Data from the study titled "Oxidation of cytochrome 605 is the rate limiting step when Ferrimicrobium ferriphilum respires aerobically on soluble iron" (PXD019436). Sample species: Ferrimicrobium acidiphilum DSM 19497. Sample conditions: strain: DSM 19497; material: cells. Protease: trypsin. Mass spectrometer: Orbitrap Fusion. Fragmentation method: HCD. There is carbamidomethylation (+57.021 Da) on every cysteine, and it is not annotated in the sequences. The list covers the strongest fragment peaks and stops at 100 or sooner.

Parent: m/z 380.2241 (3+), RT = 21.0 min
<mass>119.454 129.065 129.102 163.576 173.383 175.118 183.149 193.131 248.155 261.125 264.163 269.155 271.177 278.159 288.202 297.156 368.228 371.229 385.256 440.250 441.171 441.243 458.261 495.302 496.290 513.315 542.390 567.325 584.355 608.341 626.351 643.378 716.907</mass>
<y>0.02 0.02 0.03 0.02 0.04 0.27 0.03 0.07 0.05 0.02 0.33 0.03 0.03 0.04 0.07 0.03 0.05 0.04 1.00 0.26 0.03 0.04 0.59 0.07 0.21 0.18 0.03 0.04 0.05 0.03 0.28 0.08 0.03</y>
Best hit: KLESPAQPLR
Assignment confidence: 0.99
Modified residues: none; Molecular formula: C50H87N15O15; Explained intensity: 81%; Backbone bonds with an ion: 7 of 9; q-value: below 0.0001; Protein's organism: Ferrimicrobium acidiphilum; Stretches of unproven order: K1-E3
Peaks accounted for: 175.118 y1; 193.131 y3²⁺; 269.155 b5-H2O²⁺; 271.177 y2-NH3; 278.159 b5²⁺; 288.202 y2; 297.156 internal PAQ; 368.228 y3-NH3; 371.229 b3; 385.256 y3; 440.250 b4-H2O; 458.261 b4; 495.302 y4-H2O; 496.290 y4-NH3; 513.315 y4; 567.325 y5-NH3; 584.355 y5; 608.341 b6-H2O; 626.351 b6